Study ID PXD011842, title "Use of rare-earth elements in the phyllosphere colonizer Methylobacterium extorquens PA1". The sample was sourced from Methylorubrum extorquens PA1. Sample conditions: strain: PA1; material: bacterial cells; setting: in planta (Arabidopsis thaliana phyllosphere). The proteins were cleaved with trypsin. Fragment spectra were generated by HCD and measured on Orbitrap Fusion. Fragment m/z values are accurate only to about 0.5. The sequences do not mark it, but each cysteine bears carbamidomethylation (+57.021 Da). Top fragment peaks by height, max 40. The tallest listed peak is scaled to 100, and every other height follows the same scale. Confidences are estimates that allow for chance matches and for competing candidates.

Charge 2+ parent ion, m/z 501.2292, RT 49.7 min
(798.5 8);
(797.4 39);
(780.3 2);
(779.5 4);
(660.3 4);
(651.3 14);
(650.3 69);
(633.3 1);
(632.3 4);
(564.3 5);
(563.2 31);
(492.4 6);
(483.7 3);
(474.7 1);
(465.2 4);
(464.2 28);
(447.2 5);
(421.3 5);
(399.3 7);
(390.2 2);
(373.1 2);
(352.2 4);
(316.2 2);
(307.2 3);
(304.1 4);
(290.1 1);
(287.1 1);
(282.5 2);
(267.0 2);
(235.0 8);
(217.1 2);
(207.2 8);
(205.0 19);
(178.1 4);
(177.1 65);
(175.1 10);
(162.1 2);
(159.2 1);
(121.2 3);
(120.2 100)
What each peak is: 175.1: y(1) | 304.1: y(2) | 464.2: y(3) | 563.2: y(4) | 650.3: y(5) | 797.4: y(6) | 399.3: y(6)(2+) | 205.0: b(2) | 352.2: b(3) | 287.1: y(2)-NH3 | 447.2: y(3)-NH3 | 632.3: y(5)-H2O | 779.5: y(6)-H2O | 390.2: y(6)-H2O(2+) | 421.3: b(4)-H2O | 177.1: a(2) | 120.2: imm F | 465.2: y(3)+i | 564.3: y(4)+i | 651.3: y(5)+i | 798.5: y(6)+i
Rank 1: GFFSVCER [confident, 99%]
Modifications: only the fixed ones
Calculated mass: 1000.4437 Da
Error: +0.2 ppm
Bond coverage: 6 of 7